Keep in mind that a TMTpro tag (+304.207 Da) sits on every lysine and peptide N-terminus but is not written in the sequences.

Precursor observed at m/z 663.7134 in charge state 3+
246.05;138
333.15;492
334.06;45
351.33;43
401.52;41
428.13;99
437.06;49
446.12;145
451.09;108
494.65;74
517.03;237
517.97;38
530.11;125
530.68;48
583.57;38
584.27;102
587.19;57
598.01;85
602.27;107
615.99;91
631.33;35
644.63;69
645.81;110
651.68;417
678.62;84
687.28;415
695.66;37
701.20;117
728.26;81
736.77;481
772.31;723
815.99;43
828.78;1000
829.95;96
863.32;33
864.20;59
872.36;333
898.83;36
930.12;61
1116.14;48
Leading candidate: ALIVTADANEAVALSAR (confident, 99%)
Calculated monoisotopic mass: 1988.1227 Da | Error: -2.2 ppm | Share of listed intensity explained: 83% | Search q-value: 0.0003 | Order not fixed by the main ion series: A1-I3, T5-A8, A16-R17
Assignments:
- y2, 246.05
- y3, 333.15
- y4, 446.12
- y5, 517.03
- y6, 615.99
- y7, 687.28
- y13++, 644.63
- b3, 602.27
- b4, 701.20
- b8++, 530.11
- b9++, 587.19
- b10++, 651.68
- b12++, 736.77
- b13++, 772.31
- b14++, 828.78
- b15++, 872.36
- y4-H2O, 428.13
- b3-H2O, 584.27
- b15-H2O++, 863.32
- b16-H2O++, 898.83
- b12-H2O++ or b12-NH3++, 728.26
- y5 13C, 517.97

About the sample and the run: The sample originates from Bacillus phage SPO1. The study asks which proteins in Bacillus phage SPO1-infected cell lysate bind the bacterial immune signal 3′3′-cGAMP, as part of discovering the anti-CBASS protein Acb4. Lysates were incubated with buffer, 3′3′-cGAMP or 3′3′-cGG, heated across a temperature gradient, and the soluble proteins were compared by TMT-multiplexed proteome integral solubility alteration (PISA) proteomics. The sample: material: phage-infected cell lysate; extract: soluble protein after heat treatment (PISA); multiplexed conditions: buffer control, 3′3′-cGAMP 200 µM, 3′3′-cGG 200 µM; heat gradient 48–58 °C. Digestion protease: trypsin. Instrument used: Orbitrap Eclipse. Fragmentation used: CID. Fragments were measured at unit resolution, so match them within 0.5 m/z.